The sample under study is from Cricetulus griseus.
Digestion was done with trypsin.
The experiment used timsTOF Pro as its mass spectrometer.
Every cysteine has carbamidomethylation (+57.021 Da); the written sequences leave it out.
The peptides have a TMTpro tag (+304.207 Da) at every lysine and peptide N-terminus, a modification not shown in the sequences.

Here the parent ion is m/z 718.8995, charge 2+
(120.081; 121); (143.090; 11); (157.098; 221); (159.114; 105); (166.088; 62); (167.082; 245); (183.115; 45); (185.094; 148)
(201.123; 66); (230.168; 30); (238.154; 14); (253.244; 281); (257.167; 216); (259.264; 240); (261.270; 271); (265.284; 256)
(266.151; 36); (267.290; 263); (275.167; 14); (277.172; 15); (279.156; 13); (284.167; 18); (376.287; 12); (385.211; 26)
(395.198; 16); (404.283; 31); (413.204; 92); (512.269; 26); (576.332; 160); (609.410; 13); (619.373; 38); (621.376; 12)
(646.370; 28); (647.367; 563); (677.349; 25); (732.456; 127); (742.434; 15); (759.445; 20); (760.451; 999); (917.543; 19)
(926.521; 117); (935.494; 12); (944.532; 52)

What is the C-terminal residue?
F, that is, phenylalanine.

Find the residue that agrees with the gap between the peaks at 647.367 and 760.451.
For a gap of 113.084, the match is leucine or isoleucine (L/I), with residue mass 113.084.

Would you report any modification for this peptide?
No, none to report.

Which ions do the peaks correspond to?
166.088 → y1 +F
677.349 → y6
404.283 → b1 +V
576.332 → b3 +GD
647.367 → b4 +A
760.451 → b5 +I
944.532 → b7 +PS
742.434 → b5-H2O
926.521 → b7-H2O
376.287 → a1
619.373 → a4
732.456 → a5
413.204 → int PSVE
512.269 → int PSVEV
120.081 → Imm-F

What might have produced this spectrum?
VGDAIPSVEVF [0.99]

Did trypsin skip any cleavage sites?
Zero missed sites.

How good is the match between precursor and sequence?
The calculated value is m/z 718.9014, and the resulting error is -2.7 ppm.

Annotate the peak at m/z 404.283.
The ion b1 gives the peak at m/z 404.283; it corresponds to the first residue (V), charge 1+.

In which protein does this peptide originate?
Peroxiredoxin-5 (Prdx5, G3I887), residues 57 to 67.